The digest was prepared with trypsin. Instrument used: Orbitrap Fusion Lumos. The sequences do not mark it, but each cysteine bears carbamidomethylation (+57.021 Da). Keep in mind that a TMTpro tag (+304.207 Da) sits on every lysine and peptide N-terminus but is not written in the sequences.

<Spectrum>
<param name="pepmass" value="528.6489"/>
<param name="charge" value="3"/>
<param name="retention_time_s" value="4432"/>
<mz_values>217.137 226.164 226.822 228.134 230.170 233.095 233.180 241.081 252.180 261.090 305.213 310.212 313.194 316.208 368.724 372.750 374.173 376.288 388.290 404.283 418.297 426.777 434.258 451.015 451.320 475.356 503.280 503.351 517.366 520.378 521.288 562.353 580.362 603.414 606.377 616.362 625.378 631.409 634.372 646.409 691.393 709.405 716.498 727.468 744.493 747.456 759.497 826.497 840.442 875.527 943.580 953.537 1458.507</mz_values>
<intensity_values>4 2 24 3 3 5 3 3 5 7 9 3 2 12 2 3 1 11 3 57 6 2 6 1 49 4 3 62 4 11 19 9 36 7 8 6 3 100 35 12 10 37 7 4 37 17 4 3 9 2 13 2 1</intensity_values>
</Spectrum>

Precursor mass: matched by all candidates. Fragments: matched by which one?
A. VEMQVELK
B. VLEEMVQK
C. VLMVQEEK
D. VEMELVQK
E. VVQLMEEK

Answer E: VVQLMEEK.

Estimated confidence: confident, 99%
Marked peaks: y1 451.320, y1^2+ 226.164, y2 580.362, y3 709.405, y4 840.442, y5 953.537, b1 404.283, b2 503.351, b3 631.409, b4 744.493, b5 875.527, y2-H2O 562.353, y3-H2O 691.393, b4-NH3 727.468, a1 376.288, a2 475.356, a3 603.414, a4 716.498, internal VQ 228.134, internal ME-CO 233.095, internal ME 261.090, internal LME 374.173, tag ion 305.213